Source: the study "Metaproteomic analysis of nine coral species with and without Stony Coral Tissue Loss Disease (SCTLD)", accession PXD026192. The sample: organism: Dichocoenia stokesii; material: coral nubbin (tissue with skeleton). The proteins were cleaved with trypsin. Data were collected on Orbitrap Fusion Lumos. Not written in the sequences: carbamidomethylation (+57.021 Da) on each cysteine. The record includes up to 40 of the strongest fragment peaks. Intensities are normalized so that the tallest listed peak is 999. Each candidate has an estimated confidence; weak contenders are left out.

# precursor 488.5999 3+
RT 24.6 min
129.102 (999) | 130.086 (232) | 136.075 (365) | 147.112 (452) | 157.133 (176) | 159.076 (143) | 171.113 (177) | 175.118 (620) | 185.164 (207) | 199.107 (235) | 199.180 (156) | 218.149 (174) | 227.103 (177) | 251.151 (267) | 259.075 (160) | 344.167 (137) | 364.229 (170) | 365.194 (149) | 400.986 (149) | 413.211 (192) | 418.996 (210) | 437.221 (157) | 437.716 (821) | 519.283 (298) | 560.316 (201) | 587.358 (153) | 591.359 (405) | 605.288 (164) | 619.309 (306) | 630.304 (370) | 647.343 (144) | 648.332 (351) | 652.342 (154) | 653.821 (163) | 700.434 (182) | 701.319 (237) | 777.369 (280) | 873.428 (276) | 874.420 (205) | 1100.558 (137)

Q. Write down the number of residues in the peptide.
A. 12 residues.

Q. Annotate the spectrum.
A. y1-H2O at 129.102 | y1 at 147.112 | b5 at 591.359 | y5-NH3 at 630.304 | y10++ at 619.309 | y4 at 519.283 | y7 at 873.428 | y1-NH3 at 130.086 | y10+++ at 413.211 | b3 at 364.229 | y7++ at 437.221 | a2 at 199.180 | internal HLN at 365.194 | y5 at 647.343 | y9 at 1100.558

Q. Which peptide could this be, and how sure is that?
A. ILHLNPEQEKDK
Est. probability: 99%